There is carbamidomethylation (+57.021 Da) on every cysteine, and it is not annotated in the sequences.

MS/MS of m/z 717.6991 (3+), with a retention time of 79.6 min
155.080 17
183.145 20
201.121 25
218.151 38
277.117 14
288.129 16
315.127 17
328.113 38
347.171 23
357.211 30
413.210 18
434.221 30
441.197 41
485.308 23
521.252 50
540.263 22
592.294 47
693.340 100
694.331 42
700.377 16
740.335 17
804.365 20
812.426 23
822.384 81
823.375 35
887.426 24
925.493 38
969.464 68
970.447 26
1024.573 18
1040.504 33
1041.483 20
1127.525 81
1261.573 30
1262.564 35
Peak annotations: y2-NH3 = 201.121, y2 = 218.151, int. FE = 277.117, int. PDD = 328.113, y7^2+ = 347.171, b3 = 357.211, y4 = 434.221, int. PDDL = 441.197, b4 = 485.308, y5 = 521.252, int. PDDLV = 540.263, y6 = 592.294, y7 = 693.340, y8-H2O = 804.365, b7 = 812.426, y8 = 822.384, b8 = 925.493, y9 = 969.464, b9 = 1024.573, y10 = 1040.504, y11 = 1127.525
Proposed peptide: KVEKPDDLVSAFETASSEAK
Reliability: confident, 99%
Elemental formula: C93H151N23O35 | Calculated mass: 2150.0743 Da | Precursor mass error: +0.5 ppm | Explained intensity: 72% | Observed mass: 2150.075 Da | Order not shown by the fragments: K1-E3, P5-D7, S17-E18, A19-K20

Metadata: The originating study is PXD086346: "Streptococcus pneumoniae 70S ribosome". Sample from Streptococcus pneumoniae TIGR4. Cleaved with trypsin. Mass spectrometer: Q Exactive HF.